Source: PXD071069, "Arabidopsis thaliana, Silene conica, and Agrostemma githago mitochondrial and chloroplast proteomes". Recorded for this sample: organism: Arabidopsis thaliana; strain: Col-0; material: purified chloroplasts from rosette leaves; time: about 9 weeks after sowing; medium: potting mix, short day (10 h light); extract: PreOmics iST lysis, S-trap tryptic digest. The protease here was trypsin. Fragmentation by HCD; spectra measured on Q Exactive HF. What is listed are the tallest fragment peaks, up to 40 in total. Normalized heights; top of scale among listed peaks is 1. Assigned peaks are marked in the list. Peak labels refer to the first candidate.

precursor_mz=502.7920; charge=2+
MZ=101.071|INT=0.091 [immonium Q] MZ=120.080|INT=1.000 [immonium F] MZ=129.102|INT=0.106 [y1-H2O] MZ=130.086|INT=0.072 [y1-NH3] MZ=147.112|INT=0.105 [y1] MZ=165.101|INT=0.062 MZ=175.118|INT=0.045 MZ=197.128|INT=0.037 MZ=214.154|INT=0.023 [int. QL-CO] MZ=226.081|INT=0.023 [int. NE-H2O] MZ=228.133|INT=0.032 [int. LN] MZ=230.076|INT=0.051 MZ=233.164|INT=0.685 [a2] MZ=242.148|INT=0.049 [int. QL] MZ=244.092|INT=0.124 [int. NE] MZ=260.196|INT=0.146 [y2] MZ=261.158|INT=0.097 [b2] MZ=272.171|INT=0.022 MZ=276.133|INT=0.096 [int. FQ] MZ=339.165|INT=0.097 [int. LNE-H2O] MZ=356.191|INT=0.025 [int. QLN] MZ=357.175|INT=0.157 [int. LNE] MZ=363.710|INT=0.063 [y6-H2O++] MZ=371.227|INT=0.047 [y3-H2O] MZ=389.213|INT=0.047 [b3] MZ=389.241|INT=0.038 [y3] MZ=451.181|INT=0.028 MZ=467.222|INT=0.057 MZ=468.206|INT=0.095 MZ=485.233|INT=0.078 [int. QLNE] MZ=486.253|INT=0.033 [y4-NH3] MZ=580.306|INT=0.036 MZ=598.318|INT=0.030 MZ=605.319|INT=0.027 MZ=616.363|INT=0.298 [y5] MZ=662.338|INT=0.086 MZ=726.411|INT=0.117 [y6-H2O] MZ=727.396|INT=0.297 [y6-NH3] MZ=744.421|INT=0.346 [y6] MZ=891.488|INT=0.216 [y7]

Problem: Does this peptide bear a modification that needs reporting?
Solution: No, nothing to report.

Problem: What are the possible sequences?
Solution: {"LFQLNELK": "secure"}

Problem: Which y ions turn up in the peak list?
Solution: y1, y2, y3, y5, y6 and y7.

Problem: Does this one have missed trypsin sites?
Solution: Count: 0.

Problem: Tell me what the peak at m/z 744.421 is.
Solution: The annotation at m/z 744.421 is y6, which stands for the last 6 residues (QLNELK), charge 1+.